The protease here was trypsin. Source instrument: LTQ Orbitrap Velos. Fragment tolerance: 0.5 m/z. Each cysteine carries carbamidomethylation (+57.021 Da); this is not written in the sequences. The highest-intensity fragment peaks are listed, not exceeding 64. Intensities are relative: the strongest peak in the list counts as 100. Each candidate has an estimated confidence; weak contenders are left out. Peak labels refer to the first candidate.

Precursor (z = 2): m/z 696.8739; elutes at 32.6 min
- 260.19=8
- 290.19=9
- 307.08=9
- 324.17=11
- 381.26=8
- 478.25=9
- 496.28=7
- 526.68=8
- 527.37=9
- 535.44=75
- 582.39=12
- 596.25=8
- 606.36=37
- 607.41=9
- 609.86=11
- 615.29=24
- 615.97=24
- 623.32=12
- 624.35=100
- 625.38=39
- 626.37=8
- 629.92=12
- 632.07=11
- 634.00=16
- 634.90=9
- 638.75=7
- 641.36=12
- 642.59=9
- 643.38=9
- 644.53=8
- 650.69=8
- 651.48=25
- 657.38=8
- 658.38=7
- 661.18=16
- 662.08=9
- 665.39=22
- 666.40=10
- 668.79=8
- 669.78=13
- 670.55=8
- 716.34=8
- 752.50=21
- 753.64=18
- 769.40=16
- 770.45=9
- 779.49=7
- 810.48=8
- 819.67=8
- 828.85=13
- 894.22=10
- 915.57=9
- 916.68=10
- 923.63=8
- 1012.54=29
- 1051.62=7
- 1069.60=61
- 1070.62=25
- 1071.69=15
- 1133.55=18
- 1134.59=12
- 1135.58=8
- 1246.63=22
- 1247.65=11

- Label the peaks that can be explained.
  y2 +LK = 260.19, y5 +PGI = 527.37, y6 +P = 624.35, y7 +K = 752.50, y8 +Y = 915.57, y9 +P = 1012.54, y10 +G = 1069.60, y10(2+) = 535.44, b2 +YC = 324.17, b3 +G = 381.26, b4 +P = 478.25, b5 +Y = 641.36, b6 +K = 769.40, b10 = 1133.55, b11 +L = 1246.63, y10-18 = 1051.62, b5-18 = 623.32, y6 iso1 = 625.38, b6 iso1 = 770.45, y10 iso1 = 1070.62, b10 iso1 = 1134.59, b11 iso1 = 1247.65

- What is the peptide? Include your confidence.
  YCGPYKPPGILK
Probability: 0.99